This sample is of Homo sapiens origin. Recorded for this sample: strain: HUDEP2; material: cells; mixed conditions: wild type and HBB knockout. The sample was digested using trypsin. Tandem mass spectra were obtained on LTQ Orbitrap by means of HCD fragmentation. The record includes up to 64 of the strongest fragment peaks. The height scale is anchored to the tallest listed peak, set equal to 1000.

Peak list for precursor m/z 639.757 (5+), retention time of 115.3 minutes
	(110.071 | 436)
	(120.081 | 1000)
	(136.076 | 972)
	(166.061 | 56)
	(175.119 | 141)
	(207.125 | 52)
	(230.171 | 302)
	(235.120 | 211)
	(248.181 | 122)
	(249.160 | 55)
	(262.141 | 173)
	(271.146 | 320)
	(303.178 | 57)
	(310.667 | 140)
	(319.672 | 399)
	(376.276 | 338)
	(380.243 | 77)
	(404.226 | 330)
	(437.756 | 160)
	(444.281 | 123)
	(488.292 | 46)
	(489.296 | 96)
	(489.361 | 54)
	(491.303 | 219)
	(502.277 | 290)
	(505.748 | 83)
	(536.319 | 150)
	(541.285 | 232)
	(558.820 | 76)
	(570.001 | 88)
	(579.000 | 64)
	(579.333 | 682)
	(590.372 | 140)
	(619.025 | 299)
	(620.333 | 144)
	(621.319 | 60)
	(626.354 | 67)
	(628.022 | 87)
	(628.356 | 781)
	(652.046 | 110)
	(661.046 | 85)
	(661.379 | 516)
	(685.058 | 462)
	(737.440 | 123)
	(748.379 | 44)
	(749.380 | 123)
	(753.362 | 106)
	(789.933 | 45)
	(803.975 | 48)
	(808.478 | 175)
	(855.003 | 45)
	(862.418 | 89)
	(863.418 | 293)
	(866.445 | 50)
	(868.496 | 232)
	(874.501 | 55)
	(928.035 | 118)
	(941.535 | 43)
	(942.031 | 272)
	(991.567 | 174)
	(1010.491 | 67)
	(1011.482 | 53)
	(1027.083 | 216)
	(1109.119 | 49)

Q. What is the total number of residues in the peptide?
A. 21 amino acid residues.

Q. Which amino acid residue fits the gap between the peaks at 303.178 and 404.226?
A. The peaks are 101.048 apart, matching threonine (T) with residue mass 101.048.

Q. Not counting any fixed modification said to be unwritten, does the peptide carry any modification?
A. Yes. On the peptide: a TMT 6/10/11-plex tag on the N-terminus, a TMT 6/10/11-plex tag on K1 and a TMT 6/10/11-plex tag on K6.

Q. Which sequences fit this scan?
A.
1. [TMT6plex]-K[TMT6plex]GDDVK[TMT6plex]FEEFVAYLIDPHTQR (0.99)

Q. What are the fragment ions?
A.
* 175.119 = y1
* 303.178 = y2
* 404.226 = y3
* 541.285 = y4
* 271.146 = y4(2+)
* 319.672 = y5(2+)
* 753.362 = y6
* 866.445 = y7
* 380.243 = b3(2+)
* 874.501 = b4
* 437.756 = b4(2+)
* 444.281 = b6(3+)
* 803.975 = b8(2+)
* 536.319 = b8(3+)
* 868.496 = b9(2+)
* 579.333 = b9(3+)
* 942.031 = b10(2+)
* 628.356 = b10(3+)
* 991.567 = b11(2+)
* 661.379 = b11(3+)
* 1027.083 = b12(2+)
* 685.058 = b12(3+)
* 262.141 = y4-18(2+)
* 620.333 = y5-18
* 310.667 = y5-18(2+)
* 207.125 = internal-PH-28
* 235.120 = internal-PH
* 110.071 = imm(H)
* 120.081 = imm(F)
* 136.076 = imm(Y)
* 230.171 = intact tag

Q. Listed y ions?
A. y1, y2, y3, y4, y5, y6 and y7.

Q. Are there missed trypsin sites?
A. The sequence shows 2: after K1 and K6.

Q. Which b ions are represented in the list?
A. b3, b4, b6, b8, b9, b10, b11 and b12.